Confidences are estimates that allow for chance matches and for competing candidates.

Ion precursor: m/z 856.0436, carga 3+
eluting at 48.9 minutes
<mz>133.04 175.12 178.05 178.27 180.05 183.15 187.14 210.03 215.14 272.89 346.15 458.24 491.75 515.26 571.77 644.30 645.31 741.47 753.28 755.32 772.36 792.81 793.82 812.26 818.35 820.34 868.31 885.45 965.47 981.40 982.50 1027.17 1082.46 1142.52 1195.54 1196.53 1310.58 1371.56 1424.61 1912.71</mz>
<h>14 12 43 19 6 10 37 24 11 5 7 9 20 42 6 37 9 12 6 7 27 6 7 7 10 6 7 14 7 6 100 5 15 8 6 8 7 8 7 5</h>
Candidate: TLC(cam)GKYDEDIDNC(cam)PLQEGPGER
P(correct): 99%
PTMs: carbamidomethylation on C3 and carbamidomethylation on C13
Molecular formula: C105H164N30O41S2
Monoisotopic mass: 2565.1112 Da
Precursor error: -0.9 ppm
Intensity explained: 68%
Backbone bonds with an ion: 12 of 21
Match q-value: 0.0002
Protein: Cystatin-12 (Cst12, Q9DAN8)
Protein positions: 80-101
Taxon: Mus musculus
Observed mass: 2565.109 Da
Order not fixed by the main ion series: T1-L2, C3-D9, P19-E21
Marked peaks:
ion	m/z
imm(C(cam))	133.04
y1+	175.12
a2+	187.14
b2+	215.14
int C(cam)GK	346.15
y4+	458.24
y9++	491.75
y5+	515.26
y10++	571.77
y6+	644.30
y7-NH3+	755.32
y7+	772.36
b13++	792.81
y8+	885.45
y9-NH3+	965.47
y9+	982.50
b9+	1082.46
y10+	1142.52
b10+	1195.54
b21++	1196.53
b11+	1310.58
b12+	1424.61

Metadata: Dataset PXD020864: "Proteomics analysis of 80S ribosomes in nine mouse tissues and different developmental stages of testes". The sample under study is from Mus musculus. Sample details: material: testis; time: adult; extract: 80S ribosome (monosome) proteins. Digestion was done with trypsin. MS2 spectra: HCD, acquired on Orbitrap Fusion Lumos.